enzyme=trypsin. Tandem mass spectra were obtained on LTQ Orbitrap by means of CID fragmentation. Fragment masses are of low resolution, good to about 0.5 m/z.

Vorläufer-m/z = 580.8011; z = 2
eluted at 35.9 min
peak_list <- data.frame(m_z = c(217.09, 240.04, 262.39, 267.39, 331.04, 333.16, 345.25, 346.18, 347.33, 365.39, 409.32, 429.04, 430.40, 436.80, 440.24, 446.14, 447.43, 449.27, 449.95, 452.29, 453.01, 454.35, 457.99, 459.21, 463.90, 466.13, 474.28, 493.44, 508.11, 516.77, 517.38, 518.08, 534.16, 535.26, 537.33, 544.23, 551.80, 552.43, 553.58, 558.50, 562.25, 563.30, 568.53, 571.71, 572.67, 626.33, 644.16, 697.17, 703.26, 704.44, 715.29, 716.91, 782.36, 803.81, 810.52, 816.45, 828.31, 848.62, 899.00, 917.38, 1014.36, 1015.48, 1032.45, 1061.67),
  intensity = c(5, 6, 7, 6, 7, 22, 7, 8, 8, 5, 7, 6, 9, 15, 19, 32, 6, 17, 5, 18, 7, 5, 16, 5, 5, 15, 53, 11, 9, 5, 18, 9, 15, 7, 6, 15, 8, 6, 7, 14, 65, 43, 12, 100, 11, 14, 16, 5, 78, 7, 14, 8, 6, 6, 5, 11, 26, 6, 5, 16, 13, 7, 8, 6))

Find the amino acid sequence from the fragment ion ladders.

The neutral mass is 1159.588 Da for the 2+ precursor at m/z 580.8011.

y-ion series, C-terminus onward, starting at 19.018 (water plus a proton):
y? 333.16: +314.14 = a mass that would fit K/Q + W
y? 446.14: +112.98 = L/I
y? 703.26: +257.12 = a mass that would fit A + W, or C(+57.02) + P, or E + K/Q, or R + T
y? 816.45: +113.19 = L/I
y? 917.38: +100.93 = T
y? 1032.45: +115.07 = D
Final y -> MH+: 128.14 = a mass that would fit K/Q, or A + G

b series (read from the N-terminus; start 1.007, a proton):
b? 457.99: +456.98 = a gap (residues unknown)
b? 644.16: +186.17 = W
b? 715.29: +71.13 = A
b? 828.31: +113.02 = L/I
b? 1014.36: +186.05 = a mass that would fit W, or A + D, or E + G, or S + V
Difference between MH+ less water and the last b ion: 128.22 = K/Q

Partial sequence: [128.14]DTLWAL[186.05](K/Q). I and L are not distinguished.

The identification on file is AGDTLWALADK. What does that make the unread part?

Gap 128.14 -> AG (128.059)
Gap 186.05 -> AD (186.064)
The whole peptide comes to 1159.587 Da, against 1159.588 measured.

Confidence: confident
Assignments:
m/z 333.16: y3
m/z 446.14: y4
m/z 703.26: y6
m/z 816.45: y7
m/z 917.38: y8
m/z 1032.45: y9
m/z 516.77: y9(2+)
m/z 457.99: b5
m/z 644.16: b6
m/z 715.29: b7
m/z 828.31: b8
m/z 1014.36: b10
m/z 429.04: y4-NH3
m/z 697.17: b7-H2O
m/z 571.71: p-H2O(2+)
m/z 704.44: y6 isotope